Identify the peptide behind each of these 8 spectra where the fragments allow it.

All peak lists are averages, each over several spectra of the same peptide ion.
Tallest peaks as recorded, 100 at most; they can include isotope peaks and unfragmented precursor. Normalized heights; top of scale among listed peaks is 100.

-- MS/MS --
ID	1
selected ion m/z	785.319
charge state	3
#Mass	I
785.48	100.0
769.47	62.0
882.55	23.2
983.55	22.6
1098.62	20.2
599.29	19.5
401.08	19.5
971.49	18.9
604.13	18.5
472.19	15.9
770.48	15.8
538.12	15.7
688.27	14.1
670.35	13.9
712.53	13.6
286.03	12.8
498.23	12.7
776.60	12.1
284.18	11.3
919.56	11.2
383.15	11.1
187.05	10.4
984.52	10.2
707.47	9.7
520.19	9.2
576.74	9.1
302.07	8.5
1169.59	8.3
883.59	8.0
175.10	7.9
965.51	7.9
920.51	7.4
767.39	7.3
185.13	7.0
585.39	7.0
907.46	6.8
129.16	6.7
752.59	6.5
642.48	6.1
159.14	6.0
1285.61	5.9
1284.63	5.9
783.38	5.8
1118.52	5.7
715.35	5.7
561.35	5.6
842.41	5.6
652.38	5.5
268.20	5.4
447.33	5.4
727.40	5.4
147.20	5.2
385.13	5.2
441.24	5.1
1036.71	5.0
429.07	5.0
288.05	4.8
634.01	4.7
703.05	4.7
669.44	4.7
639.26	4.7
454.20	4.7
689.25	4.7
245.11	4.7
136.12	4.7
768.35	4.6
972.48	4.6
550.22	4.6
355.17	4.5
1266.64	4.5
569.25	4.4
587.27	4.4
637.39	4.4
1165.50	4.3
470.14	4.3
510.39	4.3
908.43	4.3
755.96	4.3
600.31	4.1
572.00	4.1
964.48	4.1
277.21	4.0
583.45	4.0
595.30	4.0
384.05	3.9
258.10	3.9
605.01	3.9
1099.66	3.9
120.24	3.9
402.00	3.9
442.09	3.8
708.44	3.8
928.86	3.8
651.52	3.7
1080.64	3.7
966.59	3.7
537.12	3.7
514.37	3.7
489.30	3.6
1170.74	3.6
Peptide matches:
  DADGRPDDEFAEEC(+57.02)WNYHK - confident, 99%
Modified residues: carbamidomethylation on C14
Explained peaks: immonium F at 120.24, y1-H2O at 129.16, immonium Y at 136.12, y1 at 147.20, immonium W at 159.14, b2 at 187.05, b5²⁺ at 258.10, y2 at 284.18, b3 at 302.07, y3 at 447.33, y6²⁺ at 454.20, b5-NH3 at 498.23, y4 at 561.35, y8²⁺ at 583.45, b13-H2O²⁺ at 715.35, b7 at 727.40, b8 at 842.41, y6 at 907.46, y6 iso1 at 908.43, b9 at 971.49, b9 iso1 at 972.48, b10 at 1118.52, y8 at 1165.50

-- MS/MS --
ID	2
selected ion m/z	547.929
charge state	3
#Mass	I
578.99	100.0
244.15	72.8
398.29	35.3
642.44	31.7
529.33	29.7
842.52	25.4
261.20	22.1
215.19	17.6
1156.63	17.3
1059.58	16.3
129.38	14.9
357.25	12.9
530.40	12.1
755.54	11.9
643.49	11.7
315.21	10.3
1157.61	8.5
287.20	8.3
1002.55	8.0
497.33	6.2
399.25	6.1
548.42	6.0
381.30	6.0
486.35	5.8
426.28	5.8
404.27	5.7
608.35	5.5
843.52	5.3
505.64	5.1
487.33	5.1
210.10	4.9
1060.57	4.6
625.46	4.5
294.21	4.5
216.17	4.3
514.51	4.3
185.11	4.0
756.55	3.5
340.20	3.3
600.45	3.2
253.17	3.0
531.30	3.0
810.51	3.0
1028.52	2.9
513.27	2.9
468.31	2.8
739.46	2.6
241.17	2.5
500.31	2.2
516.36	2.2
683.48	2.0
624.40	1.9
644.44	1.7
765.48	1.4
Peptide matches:
  DQLEPGC(+57.02)SILMHNK - confident, 99%
Modified residues: carbamidomethylation on C7
Explained peaks: b2 at 244.15, y2 at 261.20, b3-NH3 at 340.20, b3 at 357.25, y3-NH3 at 381.30, y3 at 398.29, y3 iso1 at 399.25, b4-H2O at 468.31, b4 at 486.35, y4 at 529.33, y10²⁺ at 578.99, y5-H2O at 624.40, y5-NH3 at 625.46, y5 at 642.44, b13-H2O²⁺ at 739.46, y6 at 755.54, y6 iso1 at 756.55, y7 at 842.52, y7 iso1 at 843.52, y8 at 1002.55, y9 at 1059.58, y9 iso1 at 1060.57, y10 at 1156.63, y10 iso1 at 1157.61

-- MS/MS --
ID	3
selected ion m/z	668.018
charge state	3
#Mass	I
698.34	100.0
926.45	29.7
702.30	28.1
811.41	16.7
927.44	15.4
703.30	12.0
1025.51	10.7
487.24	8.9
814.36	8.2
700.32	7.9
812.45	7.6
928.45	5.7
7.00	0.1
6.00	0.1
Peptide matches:
  EAFAAPGLGYVDIPNAQIR - fairly confident, 90%
Modified residues: none
Explained peaks: y4 at 487.24, y6 at 698.34, y13-NH3²⁺ at 700.32, y7 at 811.41, y7 iso1 at 812.45, b9 at 814.36, y8 at 926.45, y8 iso1 at 927.44, y9 at 1025.51

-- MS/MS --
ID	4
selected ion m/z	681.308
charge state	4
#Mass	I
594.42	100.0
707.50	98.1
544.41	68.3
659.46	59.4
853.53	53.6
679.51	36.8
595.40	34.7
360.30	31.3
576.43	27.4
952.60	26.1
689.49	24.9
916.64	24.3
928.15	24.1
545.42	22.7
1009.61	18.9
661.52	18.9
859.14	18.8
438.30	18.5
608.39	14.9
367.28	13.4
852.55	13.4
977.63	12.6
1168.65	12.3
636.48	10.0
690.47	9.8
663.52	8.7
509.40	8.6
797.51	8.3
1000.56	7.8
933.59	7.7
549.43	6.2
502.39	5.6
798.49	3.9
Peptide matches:
  AHGTAVGLPSDDDM(+15.99)GNSEVGHN(+0.98)ALGAGR - leaning, 80%
  AHGTAVGLPSDDDM(+15.99)GN(+0.98)SEVGHNALGAGR - doubtful, 5%
Protein: 2,3-bisphosphoglycerate-independent phosphoglycerate mutase (P30792) | Location: 65-92
Explained peaks under the best match: y4 at 360.30, b4 at 367.28, b5 at 438.30, a6 at 509.40, y6 at 544.41, y6 iso1 at 545.42, b7-H2O at 576.43, b7 at 594.42, b7 iso1 at 595.40, y7 at 659.46, y14-H2O²⁺ at 661.52, b8-H2O at 689.49, b8-H2O iso1 at 690.47, b8 at 707.50, y9 at 853.53, y17²⁺ at 859.14, y18²⁺ at 916.64, y10 at 952.60, y12 at 1168.65

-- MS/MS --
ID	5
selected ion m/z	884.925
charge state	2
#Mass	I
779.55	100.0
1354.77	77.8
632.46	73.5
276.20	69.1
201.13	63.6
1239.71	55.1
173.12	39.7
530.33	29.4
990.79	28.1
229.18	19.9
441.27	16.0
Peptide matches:
  AEDVDMTEVFGITVSR - fairly confident, 90%
Modified residues: none | Protein: indole-2-monooxygenase (CYP71C4, Q43257) | Location: 512-527
Explained peaks: a2 at 173.12, b2 at 201.13, b5 at 530.33, y6 at 632.46, y7 at 779.55, y11 at 1239.71, y12 at 1354.77

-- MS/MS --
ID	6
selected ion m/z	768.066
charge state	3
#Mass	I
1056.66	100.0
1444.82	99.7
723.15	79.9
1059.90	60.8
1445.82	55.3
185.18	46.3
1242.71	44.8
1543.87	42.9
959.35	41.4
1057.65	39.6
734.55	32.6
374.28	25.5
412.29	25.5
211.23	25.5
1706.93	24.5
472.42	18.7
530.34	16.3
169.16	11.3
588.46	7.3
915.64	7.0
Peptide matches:
  AISGGPIYVSDSVGQHDFALLR - fairly confident, 90%
Modified residues: none
Explained peaks: b2 at 185.18, y4 at 472.42, b11²⁺ at 530.34, y13²⁺ at 723.15, y6 at 734.55, y17²⁺ at 959.35, y9 at 1056.66, y9 iso1 at 1057.65, y20²⁺ at 1059.90, y11 at 1242.71, y13 at 1444.82, y13 iso1 at 1445.82, y14 at 1543.87, y15 at 1706.93

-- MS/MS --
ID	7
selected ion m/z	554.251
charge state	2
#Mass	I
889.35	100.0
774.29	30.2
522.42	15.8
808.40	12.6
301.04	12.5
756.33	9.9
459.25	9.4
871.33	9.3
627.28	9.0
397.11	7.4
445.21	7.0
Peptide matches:
  AFDEEGNPTK - fairly confident, 90%
Modified residues: none
Explained peaks: y4 at 459.25, y6-H2O at 627.28, y7-H2O at 756.33, y7 at 774.29, y8-H2O at 871.33, y8 at 889.35

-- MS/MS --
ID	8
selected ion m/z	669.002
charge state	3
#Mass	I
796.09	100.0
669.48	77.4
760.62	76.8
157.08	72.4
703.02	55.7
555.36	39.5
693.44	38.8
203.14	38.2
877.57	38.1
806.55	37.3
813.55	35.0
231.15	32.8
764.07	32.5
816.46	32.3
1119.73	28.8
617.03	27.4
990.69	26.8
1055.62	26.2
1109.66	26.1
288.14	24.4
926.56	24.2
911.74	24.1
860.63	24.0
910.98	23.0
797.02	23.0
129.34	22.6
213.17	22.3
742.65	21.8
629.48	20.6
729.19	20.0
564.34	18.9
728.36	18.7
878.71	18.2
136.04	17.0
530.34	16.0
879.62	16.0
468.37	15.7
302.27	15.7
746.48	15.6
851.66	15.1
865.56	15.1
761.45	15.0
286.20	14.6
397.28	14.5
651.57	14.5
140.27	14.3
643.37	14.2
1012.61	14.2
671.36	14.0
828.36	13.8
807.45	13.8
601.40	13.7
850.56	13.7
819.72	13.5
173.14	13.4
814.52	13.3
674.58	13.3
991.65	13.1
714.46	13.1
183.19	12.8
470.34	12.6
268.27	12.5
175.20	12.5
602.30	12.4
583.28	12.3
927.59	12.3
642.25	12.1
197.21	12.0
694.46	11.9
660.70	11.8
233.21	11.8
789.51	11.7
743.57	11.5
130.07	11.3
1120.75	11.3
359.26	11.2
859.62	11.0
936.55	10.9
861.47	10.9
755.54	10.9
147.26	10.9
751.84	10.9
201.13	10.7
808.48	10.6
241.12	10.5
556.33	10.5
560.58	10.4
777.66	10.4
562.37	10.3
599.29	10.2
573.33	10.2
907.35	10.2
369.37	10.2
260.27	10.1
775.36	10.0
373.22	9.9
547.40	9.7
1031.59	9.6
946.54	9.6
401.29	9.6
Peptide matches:
  ALTEAN(+0.98)GDIELAIENM(+15.99)RK - confident, 99%
Modified residues: deamidation on N6 and oxidation on M16
Explained peaks: y1 at 147.26, b3-H2O at 268.27, b4-H2O at 397.28, b5-H2O at 468.37, y4-NH3 at 547.40, y9²⁺ at 560.58, y4 at 564.34, b6 at 601.40, y10²⁺ at 617.03, y11²⁺ at 674.58, y5 at 693.44, y5 iso1 at 694.46, y12²⁺ at 703.02, y13²⁺ at 760.62, y6-NH3 at 789.51, y14²⁺ at 796.09, y6 at 806.55, y6 iso1 at 807.45, y7 at 877.57, y7 iso1 at 878.71, y16²⁺ at 910.98, y8 at 990.69, y8 iso1 at 991.65, y9 at 1119.73, y9 iso1 at 1120.75

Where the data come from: The sample analysed here came from Zea mays. Spectra were acquired by HCD fragmentation. MS2 resolution: low (0.5 m/z tolerance).